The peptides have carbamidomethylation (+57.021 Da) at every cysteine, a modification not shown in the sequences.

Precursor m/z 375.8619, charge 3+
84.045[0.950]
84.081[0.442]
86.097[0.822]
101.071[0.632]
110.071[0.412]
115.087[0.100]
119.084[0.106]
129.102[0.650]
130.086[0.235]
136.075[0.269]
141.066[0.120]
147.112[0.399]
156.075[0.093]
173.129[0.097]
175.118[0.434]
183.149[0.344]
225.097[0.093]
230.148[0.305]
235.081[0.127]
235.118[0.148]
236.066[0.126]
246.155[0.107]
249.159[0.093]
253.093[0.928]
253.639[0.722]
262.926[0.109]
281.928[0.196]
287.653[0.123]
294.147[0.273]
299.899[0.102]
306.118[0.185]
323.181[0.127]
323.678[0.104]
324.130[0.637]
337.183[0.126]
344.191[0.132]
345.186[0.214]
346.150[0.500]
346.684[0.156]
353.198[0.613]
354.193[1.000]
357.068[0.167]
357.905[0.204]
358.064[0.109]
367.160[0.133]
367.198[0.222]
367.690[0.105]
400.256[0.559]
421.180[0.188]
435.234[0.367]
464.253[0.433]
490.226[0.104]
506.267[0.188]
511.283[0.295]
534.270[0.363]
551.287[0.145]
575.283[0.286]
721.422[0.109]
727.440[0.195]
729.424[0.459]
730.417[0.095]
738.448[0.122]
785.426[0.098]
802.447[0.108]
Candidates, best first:
  ADHPIQGLM[Oxidation]K - 0.99
Modified residues: oxidation on M9
Chemical formula: C48H80N14O15S
Theoretical neutral mass: 1124.5648 Da
Precursor mass error: -0.9 ppm
Source protein: YtfJ (BATR1942_12485, A0ABN3ZEK2)
Protein positions: 2-11
Protein's organism: Bacillus atrophaeus
Observed mass: 1124.564 Da
Order taken from the database: A1-H3, G7-L8
Fragment matches:
84.045[0.950] Imm-Q-NH3
84.081[0.442] Imm-K-NH3
86.097[0.822] Imm-L/I
101.071[0.632] Imm-Q
110.071[0.412] Imm-H
115.087[0.100] unknown
119.084[0.106] unknown
129.102[0.650] y1-H2O
130.086[0.235] y1-NH3
136.075[0.269] unknown
141.066[0.120] unknown
147.112[0.399] y1
156.075[0.093] unknown
173.129[0.097] unknown
175.118[0.434] unknown
183.149[0.344] unknown
225.097[0.093] unknown
230.148[0.305] y2-CH4SO
235.081[0.127] unknown
235.118[0.148] unknown
236.066[0.126] unknown
246.155[0.107] unknown
249.159[0.093] unknown
253.093[0.928] unknown
253.639[0.722] unknown
262.926[0.109] unknown
281.928[0.196] unknown
287.653[0.123] unknown
294.147[0.273] y2
299.899[0.102] unknown
306.118[0.185] b3-H2O
323.181[0.127] unknown
323.678[0.104] unknown
324.130[0.637] b3
337.183[0.126] unknown
344.191[0.132] unknown
345.186[0.214] unknown
346.150[0.500] unknown
346.684[0.156] unknown
353.198[0.613] y6++
354.193[1.000] unknown
357.068[0.167] unknown
357.905[0.204] unknown
358.064[0.109] unknown
367.160[0.133] unknown
367.198[0.222] unknown
367.690[0.105] unknown
400.256[0.559] y4-CH4SO
421.180[0.188] b4
435.234[0.367] unknown
464.253[0.433] y4
490.226[0.104] unknown
506.267[0.188] a5
511.283[0.295] unknown
534.270[0.363] b5
551.287[0.145] unknown
575.283[0.286] y5-NH3
721.422[0.109] unknown
727.440[0.195] unknown
729.424[0.459] unknown
730.417[0.095] unknown
738.448[0.122] y7-CH4SO
785.426[0.098] y7-NH3
802.447[0.108] y7

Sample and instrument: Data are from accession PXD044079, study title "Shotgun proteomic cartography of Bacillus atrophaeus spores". Source organism: Bacillus atrophaeus ATCC 9372. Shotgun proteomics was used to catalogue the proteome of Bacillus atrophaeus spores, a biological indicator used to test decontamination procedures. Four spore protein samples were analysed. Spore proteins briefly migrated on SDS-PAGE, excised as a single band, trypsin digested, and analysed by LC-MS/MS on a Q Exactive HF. The sample: strain: ATCC 9372; material: spores; extract: SDS-PAGE single band, trypsin digest. Enzymatic digestion was performed using trypsin. Mass spectrometer: Q Exactive HF.